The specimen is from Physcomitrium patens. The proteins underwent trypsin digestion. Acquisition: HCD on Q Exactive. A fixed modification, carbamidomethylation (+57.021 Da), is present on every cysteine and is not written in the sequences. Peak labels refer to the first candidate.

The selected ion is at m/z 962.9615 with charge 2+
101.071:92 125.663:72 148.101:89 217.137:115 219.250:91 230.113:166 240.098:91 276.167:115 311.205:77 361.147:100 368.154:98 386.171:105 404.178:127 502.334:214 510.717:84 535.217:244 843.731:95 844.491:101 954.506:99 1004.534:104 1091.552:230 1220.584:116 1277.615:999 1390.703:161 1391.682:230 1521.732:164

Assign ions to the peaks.
276.167 -> y2 +TR | 502.334 -> y4 +LL | 844.491 -> y7 +IND | 1091.552 -> y9 +SC | 1220.584 -> y10 +E | 1277.615 -> y11 +G | 1390.703 -> y12 +I | 1521.732 -> y13 +M | 404.178 -> b4 | 535.217 -> b5 +M | 386.171 -> b4-H2O | 230.113 -> internal TQ | 101.071 -> immonium Q

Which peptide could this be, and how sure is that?
1) SSTQMIGESCINDLLTR	99%

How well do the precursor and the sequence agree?
Referenced to the computed m/z of 962.9588, the error is +2.8 ppm.

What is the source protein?
ATP synthase protein MI25 (atp4, Q1XGD1), residues 90 to 106.

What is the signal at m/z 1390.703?
The signal at m/z 1390.703 corresponds to y12, namely the last 12 residues (IGESCINDLLTR), charge 1+.

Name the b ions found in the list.
b4 and b5.